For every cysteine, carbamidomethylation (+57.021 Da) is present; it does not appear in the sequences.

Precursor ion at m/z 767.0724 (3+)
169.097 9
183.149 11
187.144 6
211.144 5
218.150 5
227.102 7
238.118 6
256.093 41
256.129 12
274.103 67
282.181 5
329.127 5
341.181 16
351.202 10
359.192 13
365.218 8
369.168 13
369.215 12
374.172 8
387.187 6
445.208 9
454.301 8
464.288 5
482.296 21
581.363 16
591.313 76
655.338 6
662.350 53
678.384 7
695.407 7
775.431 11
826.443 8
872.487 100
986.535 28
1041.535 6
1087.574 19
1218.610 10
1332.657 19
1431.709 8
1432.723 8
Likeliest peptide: GDTLPASLLVNMTNPIAPEFAK (confidence 99%)
Cleavages seen: 12 of 21
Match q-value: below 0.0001
Protein match: Guanine nucleotide exchange factor synembryn (SMACR_04831, A0A8S8ZYK4)
Location: 325-346
Organism: Sordaria macrospora
Precursor neutral mass: 2298.195 Da
Labelled peaks: 218.150 (y2) | 365.218 (y3) | 591.313 (y5) | 662.350 (y6) | 775.431 (y7) | 872.487 (y8) | 986.535 (y9) | 1087.574 (y10) | 1218.610 (y11) | 1332.657 (y12) | 274.103 (b3) | 387.187 (b4) | 256.093 (b3-H2O) | 359.192 (a4) | 169.097 (internal PA) | 183.149 (internal LP-CO) | 211.144 (internal LP) | 227.102 (internal PE) | 238.118 (internal PAS-H2O) | 256.129 (internal PAS) | 282.181 (internal LPA) | 369.215 (internal LPAS) | 374.172 (internal PEF) | 445.208 (internal APEF) | 482.296 (internal PASLL) | 581.363 (internal PASLLV)

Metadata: Material from Sordaria macrospora was analysed. Sample details: strain: R19027 (wild type); genotype: wild type; genome: PRJNA391581; material: mycelium; time: 7 days; medium: BMM liquid medium; method: trypsin digestion, pH 8. Peptides were produced with trypsin as the protease.